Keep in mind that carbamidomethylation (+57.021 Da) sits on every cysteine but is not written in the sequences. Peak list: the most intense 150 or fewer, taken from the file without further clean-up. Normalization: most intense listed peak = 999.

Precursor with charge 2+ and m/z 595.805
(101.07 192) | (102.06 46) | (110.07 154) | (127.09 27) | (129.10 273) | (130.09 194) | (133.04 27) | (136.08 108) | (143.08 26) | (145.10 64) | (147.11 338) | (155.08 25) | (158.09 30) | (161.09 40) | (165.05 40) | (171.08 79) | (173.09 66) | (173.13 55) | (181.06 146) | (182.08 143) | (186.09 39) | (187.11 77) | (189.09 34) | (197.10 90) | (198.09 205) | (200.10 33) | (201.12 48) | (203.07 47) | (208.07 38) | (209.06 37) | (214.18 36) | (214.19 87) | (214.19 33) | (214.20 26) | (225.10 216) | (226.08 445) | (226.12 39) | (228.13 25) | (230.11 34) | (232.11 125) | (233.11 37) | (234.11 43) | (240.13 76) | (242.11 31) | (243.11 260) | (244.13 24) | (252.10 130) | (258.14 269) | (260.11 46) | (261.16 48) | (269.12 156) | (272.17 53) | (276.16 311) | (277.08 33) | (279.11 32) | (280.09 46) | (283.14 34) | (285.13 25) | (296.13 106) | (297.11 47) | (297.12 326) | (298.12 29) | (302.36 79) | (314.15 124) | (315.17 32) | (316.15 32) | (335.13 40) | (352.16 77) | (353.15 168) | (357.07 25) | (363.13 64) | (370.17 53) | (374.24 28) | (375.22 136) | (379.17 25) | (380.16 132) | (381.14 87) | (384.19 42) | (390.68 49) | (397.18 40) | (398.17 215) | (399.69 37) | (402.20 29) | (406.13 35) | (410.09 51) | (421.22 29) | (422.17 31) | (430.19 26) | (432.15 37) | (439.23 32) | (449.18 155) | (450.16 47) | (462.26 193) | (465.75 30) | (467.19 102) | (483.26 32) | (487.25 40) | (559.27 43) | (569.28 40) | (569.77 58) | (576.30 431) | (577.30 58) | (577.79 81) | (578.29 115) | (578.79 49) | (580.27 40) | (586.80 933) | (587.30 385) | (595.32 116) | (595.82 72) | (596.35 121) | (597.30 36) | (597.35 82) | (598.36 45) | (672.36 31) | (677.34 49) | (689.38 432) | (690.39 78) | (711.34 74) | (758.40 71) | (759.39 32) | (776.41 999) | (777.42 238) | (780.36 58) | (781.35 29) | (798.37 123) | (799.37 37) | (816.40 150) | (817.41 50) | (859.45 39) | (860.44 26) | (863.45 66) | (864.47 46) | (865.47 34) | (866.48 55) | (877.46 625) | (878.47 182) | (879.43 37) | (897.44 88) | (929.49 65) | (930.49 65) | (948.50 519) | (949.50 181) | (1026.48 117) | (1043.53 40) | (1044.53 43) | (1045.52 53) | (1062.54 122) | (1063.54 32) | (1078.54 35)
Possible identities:
  QNATSLNSVEK (confidence 99%)
Chemical formula: C48H83N15O20 | Monoisotopic mass: 1189.5939 Da | Share of listed intensity explained: 66% | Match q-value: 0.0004 | Measured neutral mass: 1189.595 Da
Assigned peaks: a1 at 101.07 | immonium E at 102.06 | y1-18 at 129.10 | y1-17 at 130.09 | internal AT-28 at 145.10 | y1 at 147.11 | internal AT-18 at 155.08 | internal NA-28 at 158.09 | internal TS-28 at 161.09 | internal TS-18 at 171.08 | internal AT at 173.09 | internal SL-28 at 173.13 | internal NA at 186.09 | internal SV at 187.11 | internal TS at 189.09 | internal SL at 201.12 | b2-18 at 225.10 | b2-17 at 226.08 | internal LN at 228.13 | b2 at 243.11 | y2-18 at 258.14 | y2 at 276.16 | b3-18 at 296.13 | b3-17 at 297.12 | b3-17 isotope at 298.12 | b3 at 314.15 | internal SLN at 315.17 | internal SVE at 316.15 | y3 at 375.22 | b4-18 at 397.18 | b4-17 at 398.17 | internal SLNS at 402.20 | internal NSVE at 430.19 | y8^2 at 439.23 | y4 at 462.26 | y9-18^2 at 465.75 | y5-17 at 559.27 | y5 at 576.30 | y5 isotope at 577.30 | p-18^2 at 586.80 | p-18^2 isotope at 587.30 | y6-17 at 672.36 | y6 at 689.38 | y6 isotope at 690.39 | b7-18 at 711.34 | y7-18 at 758.40 | y7-17 at 759.39 | y7 at 776.41 | y7 isotope at 777.42 | b8-18 at 798.37 | b8-18 isotope at 799.37 | y8-18 at 859.45 | y8-17 at 860.44 | y8 at 877.46 | y8 isotope at 878.47 | b9-18 at 897.44 | y9 at 948.50 | y9 isotope at 949.50 | b10-18 at 1026.48 | y10-18 at 1044.53 | y10-17 at 1045.52 | y10 at 1062.54 | y10 isotope at 1063.54

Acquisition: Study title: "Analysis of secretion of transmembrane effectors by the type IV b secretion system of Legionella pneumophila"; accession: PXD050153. The sample comes from Legionella pneumophila. Proteolysis: trypsin. Mass spectrometer Q Exactive, fragmentation HCD.